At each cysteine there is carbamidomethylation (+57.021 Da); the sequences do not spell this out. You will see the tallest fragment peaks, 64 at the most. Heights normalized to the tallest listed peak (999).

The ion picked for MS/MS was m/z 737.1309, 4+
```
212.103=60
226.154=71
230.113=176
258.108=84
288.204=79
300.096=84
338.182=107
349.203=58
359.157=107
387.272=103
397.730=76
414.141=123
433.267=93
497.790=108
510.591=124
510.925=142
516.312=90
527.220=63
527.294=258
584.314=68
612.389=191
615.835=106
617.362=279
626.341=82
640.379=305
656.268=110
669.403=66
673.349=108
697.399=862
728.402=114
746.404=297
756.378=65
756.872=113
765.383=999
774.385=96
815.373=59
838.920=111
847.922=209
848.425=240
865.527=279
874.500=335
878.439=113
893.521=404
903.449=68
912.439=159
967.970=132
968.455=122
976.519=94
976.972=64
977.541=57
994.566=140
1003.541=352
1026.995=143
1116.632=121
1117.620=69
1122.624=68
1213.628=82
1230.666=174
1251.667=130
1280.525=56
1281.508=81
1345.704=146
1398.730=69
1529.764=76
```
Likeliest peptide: LREQIGPVTQEFW[Oxidation]DNLEKETEVLR (very likely, 90%)
Elemental formula: C130H205N35O43; Calculated monoisotopic mass: 2944.4931 Da; Precursor mass error: +0.5 ppm; Matched intensity: 80%; Backbone bonds with an ion: 19 of 23; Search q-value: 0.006; Order not fixed by the main ion series: L1-Q4, L23-R24
Labelled peaks:
```
212.103=60 (int. TQ-H2O)
226.154=71 (unknown)
230.113=176 (int. TQ)
258.108=84 (int. EQ)
288.204=79 (y2)
300.096=84 (unknown)
338.182=107 (unknown)
349.203=58 (b6^2+)
359.157=107 (int. TQE)
387.272=103 (y3)
397.730=76 (b7^2+)
414.141=123 (unknown)
433.267=93 (unknown)
497.790=108 (b9^2+)
510.591=124 (unknown)
510.925=142 (unknown)
516.312=90 (y4)
527.220=63 (unknown)
527.294=258 (b4)
584.314=68 (unknown)
612.389=191 (unknown)
615.835=106 (y10^2+)
617.362=279 (y5)
626.341=82 (b11^2+)
640.379=305 (b5)
656.268=110 (unknown)
669.403=66 (a6)
673.349=108 (y11^2+)
697.399=862 (b6)
728.402=114 (y6-H2O)
746.404=297 (y6)
756.378=65 (unknown)
756.872=113 (unknown)
765.383=999 (y12-H2O^2+)
774.385=96 (y12^2+)
815.373=59 (unknown)
838.920=111 (y13-H2O^2+)
847.922=209 (y13^2+)
848.425=240 (y13^2+ isotope)
865.527=279 (a8)
874.500=335 (y7)
878.439=113 (unknown)
893.521=404 (b8)
903.449=68 (y14-H2O^2+)
912.439=159 (y14^2+)
967.970=132 (y15-NH3^2+)
968.455=122 (unknown)
976.519=94 (unknown)
976.972=64 (unknown)
977.541=57 (b9-NH3)
994.566=140 (b9)
1003.541=352 (y8)
1026.995=143 (y16^2+)
1116.632=121 (y9)
1117.620=69 (unknown)
1122.624=68 (b10)
1213.628=82 (y10-NH3)
1230.666=174 (y10)
1251.667=130 (b11)
1280.525=56 (unknown)
1281.508=81 (unknown)
1345.704=146 (y11)
1398.730=69 (b12)
1529.764=76 (y12-H2O)
```

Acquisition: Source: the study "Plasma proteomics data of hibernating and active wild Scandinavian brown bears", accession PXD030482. The sample was prepared from Ursus arctos arctos. The protein sample was treated with trypsin for digestion. Instrument: Q Exactive HF; fragmentation: HCD.